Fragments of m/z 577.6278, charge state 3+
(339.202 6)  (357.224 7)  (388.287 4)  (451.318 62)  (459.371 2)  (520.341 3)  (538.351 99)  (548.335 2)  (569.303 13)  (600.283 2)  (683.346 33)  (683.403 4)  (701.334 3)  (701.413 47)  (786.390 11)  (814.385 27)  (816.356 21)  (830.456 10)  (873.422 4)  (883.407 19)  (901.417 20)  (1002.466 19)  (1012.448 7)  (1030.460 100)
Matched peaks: 451.318 [y1 +K(+304.21)], 538.351 [y2 +S], 701.413 [y3 +Y], 830.456 [y4 +E], 357.224 [b3 +SIR], 569.303 [b5 +PD], 683.346 [b6 +N], 814.385 [b7 +M], 901.417 [b8 +S], 1030.460 [b9 +E], 520.341 [y2-H2O], 683.403 [y3-H2O], 883.407 [b8-H2O], 1012.448 [b9-H2O], 786.390 [a7], 873.422 [a8], 1002.466 [a9]
Ranking:
1) SIRPDNMSEYSK(+304.21) | 0.99
Molecular formula: C67[13C]7H120N18[15N]2O25S; Theoretical neutral mass: 1729.8630 Da; Precursor mass error: -0.8 ppm; Share of listed intensity explained: 93%

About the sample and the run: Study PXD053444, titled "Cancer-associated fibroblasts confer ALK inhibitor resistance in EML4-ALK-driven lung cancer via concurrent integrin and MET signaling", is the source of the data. Taxonomy: Homo sapiens. The study asks how cancer-associated fibroblasts make EML4-ALK-driven non-small cell lung cancer cells resistant to ALK kinase inhibitors. Cell-type-specific labelling with amino acid precursors (CTAP) was combined with TMTpro 16-plex expression proteomics to compare cancer cells in monoculture and in coculture with fibroblasts, treated with vehicle (DMSO) or an ALK inhibitor, with 4 replicates each. All runs here are high-pH fractions of one multiplexed pool. Experimental condition: run type: fraction series; extract: whole proteome (no phospho-enrichment); tmt channels: vehicle (DMSO) or ALK inhibitor (AL1), monoculture or coculture with fibroblasts, 4 replicates each; fraction: 06. The digestion used trypsin. MS instrument: Q Exactive.